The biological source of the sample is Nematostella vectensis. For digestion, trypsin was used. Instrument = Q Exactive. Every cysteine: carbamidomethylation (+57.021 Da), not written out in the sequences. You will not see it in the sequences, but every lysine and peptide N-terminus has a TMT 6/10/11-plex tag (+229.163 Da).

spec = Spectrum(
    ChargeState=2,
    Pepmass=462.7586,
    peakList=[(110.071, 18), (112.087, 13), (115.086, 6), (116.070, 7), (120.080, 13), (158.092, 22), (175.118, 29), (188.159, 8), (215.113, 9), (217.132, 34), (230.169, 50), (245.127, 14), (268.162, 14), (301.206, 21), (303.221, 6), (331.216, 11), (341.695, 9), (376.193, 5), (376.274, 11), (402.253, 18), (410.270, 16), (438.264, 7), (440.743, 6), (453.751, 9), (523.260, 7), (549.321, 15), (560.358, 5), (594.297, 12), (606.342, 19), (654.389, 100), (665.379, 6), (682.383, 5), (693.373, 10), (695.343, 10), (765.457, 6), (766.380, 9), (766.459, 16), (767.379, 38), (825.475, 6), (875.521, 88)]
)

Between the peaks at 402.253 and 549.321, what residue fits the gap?
Observed difference: 147.068. Matching residue: phenylalanine (F). Residue mass: 147.068.

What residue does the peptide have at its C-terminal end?
Arginine, symbol R.

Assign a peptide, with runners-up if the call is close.
TAFGSGR
Assignment confidence: confident, 99%

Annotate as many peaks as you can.
230.169 = whole tag, 175.118 = y1, 158.092 = y1-NH3, 606.342 = b4, 402.253 = b2, 549.321 = b3, 120.080 = Imm-F, 112.087 = Imm-R-NH3, 594.297 = y6, 331.216 = b1, 693.373 = b5, 215.113 = y2-NH3, 453.751 = precursor-H2O²⁺, 523.260 = y5, 303.221 = a1, 665.379 = a5, 376.193 = y4

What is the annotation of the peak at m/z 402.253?
The peak at m/z 402.253 is b2: the first 2 residues (TA), charge 1+.

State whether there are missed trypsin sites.
Zero missed sites.